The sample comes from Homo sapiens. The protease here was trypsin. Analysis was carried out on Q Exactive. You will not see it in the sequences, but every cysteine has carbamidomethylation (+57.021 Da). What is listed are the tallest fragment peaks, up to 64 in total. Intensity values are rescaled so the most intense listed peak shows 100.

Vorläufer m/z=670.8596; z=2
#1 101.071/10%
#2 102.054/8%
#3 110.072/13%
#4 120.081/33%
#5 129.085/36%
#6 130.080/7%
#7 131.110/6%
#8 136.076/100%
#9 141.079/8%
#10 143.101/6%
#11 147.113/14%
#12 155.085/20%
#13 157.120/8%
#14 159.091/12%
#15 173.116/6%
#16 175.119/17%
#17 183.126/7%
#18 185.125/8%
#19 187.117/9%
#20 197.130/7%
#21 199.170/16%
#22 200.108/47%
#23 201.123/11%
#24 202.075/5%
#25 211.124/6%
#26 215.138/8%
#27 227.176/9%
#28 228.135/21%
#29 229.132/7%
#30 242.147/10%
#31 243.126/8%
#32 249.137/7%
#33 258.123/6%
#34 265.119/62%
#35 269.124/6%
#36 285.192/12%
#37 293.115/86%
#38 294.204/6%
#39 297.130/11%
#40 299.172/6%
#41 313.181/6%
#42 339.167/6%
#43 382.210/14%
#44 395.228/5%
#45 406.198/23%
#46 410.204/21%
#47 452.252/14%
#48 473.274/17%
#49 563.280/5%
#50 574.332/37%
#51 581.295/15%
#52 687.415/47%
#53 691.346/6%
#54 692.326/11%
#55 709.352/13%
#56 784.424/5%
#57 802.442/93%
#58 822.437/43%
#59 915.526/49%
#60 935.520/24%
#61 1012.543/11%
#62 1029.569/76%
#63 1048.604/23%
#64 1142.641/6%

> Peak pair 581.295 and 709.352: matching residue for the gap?
Measured gap 128.057 versus residue mass 128.059: a match to glutamine (Q).

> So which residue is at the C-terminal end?
Lysine, K.

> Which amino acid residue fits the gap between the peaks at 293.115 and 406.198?
It works out to 113.083, which fits leucine or isoleucine (L/I) (residue mass 113.084).

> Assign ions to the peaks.
147.113 [y(1)]; 395.228 [y(3)]; 452.252 [y(4)]; 581.295 [y(5)]; 709.352 [y(6)]; 822.437 [y(7)]; 935.520 [y(8)]; 1048.604 [y(9)]; 293.115 [b(2)]; 406.198 [b(3)]; 563.280 [y(5)-H2O]; 691.346 [y(6)-H2O]; 692.326 [y(6)-NH3]; 265.119 [a(2)]; 101.071 [imm(Q)]; 102.054 [imm(E)]; 120.081 [imm(F)]; 136.076 [imm(Y)]

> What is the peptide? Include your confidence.
YELILQEGTFK
How sure: 99%

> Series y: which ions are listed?
y1, y3, y4, y5, y6, y7, y8 and y9.

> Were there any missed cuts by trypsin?
None present.

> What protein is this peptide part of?
Mucin-5B (MUC5B, Q9HC84), residues 962 to 972.